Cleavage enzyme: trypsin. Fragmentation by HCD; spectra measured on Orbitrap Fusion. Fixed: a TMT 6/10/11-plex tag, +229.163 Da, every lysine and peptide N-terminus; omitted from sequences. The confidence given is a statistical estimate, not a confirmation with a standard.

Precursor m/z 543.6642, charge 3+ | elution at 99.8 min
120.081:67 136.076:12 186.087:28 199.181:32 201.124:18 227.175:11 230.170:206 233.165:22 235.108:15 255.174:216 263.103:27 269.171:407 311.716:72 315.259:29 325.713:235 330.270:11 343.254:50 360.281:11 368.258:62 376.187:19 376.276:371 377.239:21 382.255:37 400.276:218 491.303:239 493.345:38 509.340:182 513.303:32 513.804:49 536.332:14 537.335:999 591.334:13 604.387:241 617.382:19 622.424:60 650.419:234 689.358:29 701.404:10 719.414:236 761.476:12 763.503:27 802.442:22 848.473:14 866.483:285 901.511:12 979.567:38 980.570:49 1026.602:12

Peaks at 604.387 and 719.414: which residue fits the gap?
Spacing 115.027 -> aspartate (D), residue mass 115.027.

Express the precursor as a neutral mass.
1627.971 Da, calculated as (m/z − 1.00728) × 3.

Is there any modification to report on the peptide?
No, there is none to report.

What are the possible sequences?
1) LGHLIFDLDK - very high, 99%

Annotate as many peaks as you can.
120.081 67 immonium F
136.076 12 ?
186.087 28 ?
199.181 32 internal LI-28
201.124 18 ?
227.175 11 internal LI
230.170 206 intact tag
233.165 22 ?
235.108 15 internal FD-28
255.174 216 ?
263.103 27 internal FD
269.171 407 b3^2
311.716 72 ?
315.259 29 a1
325.713 235 b4^2
330.270 11 ?
343.254 50 b1
360.281 11 ?
368.258 62 ?
376.187 19 internal IFD
376.276 371 y1
377.239 21 ?
382.255 37 b5^2
400.276 218 b2
491.303 239 y2
493.345 38 ?
509.340 182 a3
513.303 32 b7^2
513.804 49 ?
536.332 14 ?
537.335 999 b3
591.334 13 ?
604.387 241 y3
617.382 19 ?
622.424 60 a4
650.419 234 b4
689.358 29 ?
701.404 10 y4-18
719.414 236 y4
761.476 12 ?
763.503 27 b5
802.442 22 ?
848.473 14 y5-18
866.483 285 y5
901.511 12 ?
979.567 38 y6
980.570 49 ?
1026.602 12 ?

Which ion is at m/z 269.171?
That peak, m/z 269.171, is b3^2: the first 3 residues (LGH), charge 2+.